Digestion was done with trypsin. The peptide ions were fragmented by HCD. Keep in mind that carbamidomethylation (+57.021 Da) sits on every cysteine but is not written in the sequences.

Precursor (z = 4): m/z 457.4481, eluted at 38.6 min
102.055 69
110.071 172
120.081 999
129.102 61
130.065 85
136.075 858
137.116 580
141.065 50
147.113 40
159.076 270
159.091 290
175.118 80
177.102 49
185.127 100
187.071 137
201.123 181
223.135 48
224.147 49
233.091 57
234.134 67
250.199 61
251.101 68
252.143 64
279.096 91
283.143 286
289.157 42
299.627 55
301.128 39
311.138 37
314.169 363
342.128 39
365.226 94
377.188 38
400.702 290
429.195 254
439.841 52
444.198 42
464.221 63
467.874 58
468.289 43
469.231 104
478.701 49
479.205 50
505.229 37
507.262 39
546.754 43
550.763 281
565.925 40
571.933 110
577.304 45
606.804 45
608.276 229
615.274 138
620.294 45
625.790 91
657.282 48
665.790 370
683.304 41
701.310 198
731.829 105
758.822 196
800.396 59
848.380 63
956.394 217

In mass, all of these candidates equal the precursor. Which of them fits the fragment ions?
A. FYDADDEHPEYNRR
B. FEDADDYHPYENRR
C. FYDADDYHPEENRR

FYDADDYHPEENRR, candidate C. How many b and y ions match? 10 for A, 2 for B and 13 for C.

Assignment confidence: firm
Fragment ions: 102.055 [imm. E]; 110.071 [imm. H]; 120.081 [imm. F]; 136.075 [imm. Y]; 159.076 [internal DA-CO]; 175.118 [y1+]; 187.071 [internal DA]; 223.135 [y3++]; 251.101 [internal YD-CO]; 279.096 [internal YD]; 283.143 [a2+]; 301.128 [internal YH]; 311.138 [b2+]; 400.702 [y6++]; 444.198 [y10+++]; 467.874 [y11+++]; 469.231 [y7++]; 550.763 [y8++]; 608.276 [y9++]; 657.282 [y10-NH3++]; 665.790 [y10++]; 701.310 [y11++]; 758.822 [y12++]; 800.396 [y6+]